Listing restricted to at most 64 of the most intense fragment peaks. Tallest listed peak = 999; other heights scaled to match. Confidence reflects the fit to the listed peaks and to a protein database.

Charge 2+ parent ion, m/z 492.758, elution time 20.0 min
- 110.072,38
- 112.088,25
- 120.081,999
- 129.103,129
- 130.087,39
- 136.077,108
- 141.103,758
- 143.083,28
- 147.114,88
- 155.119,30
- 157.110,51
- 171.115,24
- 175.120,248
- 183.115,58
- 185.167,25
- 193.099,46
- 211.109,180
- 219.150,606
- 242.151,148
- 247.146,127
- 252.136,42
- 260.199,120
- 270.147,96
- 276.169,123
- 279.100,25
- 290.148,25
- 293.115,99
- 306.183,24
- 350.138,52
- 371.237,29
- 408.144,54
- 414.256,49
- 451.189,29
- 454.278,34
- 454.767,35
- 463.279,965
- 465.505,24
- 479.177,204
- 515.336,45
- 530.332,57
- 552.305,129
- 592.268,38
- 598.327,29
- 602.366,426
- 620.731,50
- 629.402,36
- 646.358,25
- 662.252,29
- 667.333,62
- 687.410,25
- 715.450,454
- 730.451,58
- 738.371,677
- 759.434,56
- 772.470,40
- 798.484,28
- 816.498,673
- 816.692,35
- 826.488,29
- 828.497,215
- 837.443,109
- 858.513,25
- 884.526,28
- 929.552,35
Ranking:
  FVADYEIK | almost certain
Modified residues: none | Theoretical neutral mass: 983.4964 Da | Intensity explained: 38% | Source protein: Ferredoxin-NADP+ reductase (DEACI_2509, A0A8S0VXP4) | Neutral mass: 983.501 Da | Order taken from the database: Y5-E6
Explained peaks: 147.114 [y_1+]; 260.199 [y_2+]; 552.305 [y_4+]; 667.333 [y_5+]; 738.371 [y_6+]; 837.443 [y_7+]; 247.146 [b_2+]; 129.103 [y_1-H2O+]; 130.087 [y_1-NH3+]; 219.150 [a_2+]; 350.138 [ADY internal]; 408.144 [DYE internal]; 479.177 [ADYE internal]; 120.081 [imm F]; 136.077 [imm Y]

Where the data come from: Sample species: Acididesulfobacillus acetoxydans. Experimental condition: strain: DSM 29876; material: cells; medium: anoxic basal medium with glycerol and yeast extract; time: mid-exponential phase; treatment: nitrate as electron acceptor (20 mM nitrate). Proteins were digested with trypsin. Instrument: Orbitrap Exploris 480; fragmentation: HCD.